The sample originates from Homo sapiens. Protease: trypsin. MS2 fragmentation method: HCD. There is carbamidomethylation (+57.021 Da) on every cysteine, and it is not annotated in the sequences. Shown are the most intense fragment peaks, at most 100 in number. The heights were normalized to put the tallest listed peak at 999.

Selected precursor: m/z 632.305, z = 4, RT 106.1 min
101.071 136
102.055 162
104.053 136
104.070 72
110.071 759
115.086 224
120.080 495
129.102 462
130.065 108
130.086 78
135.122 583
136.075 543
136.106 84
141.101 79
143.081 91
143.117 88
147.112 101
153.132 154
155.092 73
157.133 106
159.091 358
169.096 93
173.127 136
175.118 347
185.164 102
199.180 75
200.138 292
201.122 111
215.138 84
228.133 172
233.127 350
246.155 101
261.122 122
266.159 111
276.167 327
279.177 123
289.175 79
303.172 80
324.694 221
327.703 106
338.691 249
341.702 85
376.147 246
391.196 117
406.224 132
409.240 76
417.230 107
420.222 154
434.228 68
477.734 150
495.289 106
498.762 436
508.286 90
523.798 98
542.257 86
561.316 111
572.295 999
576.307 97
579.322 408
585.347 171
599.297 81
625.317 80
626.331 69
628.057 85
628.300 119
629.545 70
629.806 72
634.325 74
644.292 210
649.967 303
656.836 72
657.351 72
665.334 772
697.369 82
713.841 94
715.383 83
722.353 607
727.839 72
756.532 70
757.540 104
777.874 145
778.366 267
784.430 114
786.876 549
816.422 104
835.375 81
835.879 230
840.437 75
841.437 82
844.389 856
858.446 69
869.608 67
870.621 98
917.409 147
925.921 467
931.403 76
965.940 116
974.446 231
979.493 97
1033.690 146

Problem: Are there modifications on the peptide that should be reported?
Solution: None.

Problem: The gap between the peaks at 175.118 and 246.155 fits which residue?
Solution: The separation is 71.037, consistent with alanine (A) at residue mass 71.037.

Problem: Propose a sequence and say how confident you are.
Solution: HKELAPYDENWFYTRAASTAR - 99%

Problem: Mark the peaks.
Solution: 175.118 y1, 246.155 y2, 434.228 y4, 576.307 y6, 417.230 y8++, 498.762 y9++, 572.295 y10++, 665.334 y11++, 722.353 y12++, 786.876 y13++, 844.389 y14++, 925.921 y15++, 974.446 y16++, 649.967 y16+++, 266.159 b2, 508.286 b4, 579.322 b5, 338.691 b6++, 420.222 b7++, 477.734 b8++, 542.257 b9++, 715.383 y7-NH3, 816.422 y8-NH3, 979.493 y9-NH3, 713.841 y12-NH3++, 777.874 y13-H2O++, 778.366 y13-NH3++, 835.879 y14-NH3++, 917.409 y15-NH3++, 965.940 y16-NH3++, 561.316 b5-H2O, 115.086 int(AA-CO), 141.101 int(AP-CO), 143.081 int(AA), 169.096 int(AP), 233.127 int(PY-CO), 261.122 int(PY), 376.147 int(PYD), 102.055 E immonium, 110.071 H immonium, 120.080 F immonium, 136.075 Y immonium, 159.091 W immonium

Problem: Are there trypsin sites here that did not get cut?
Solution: 2, on the C-terminal side of K2 and R15.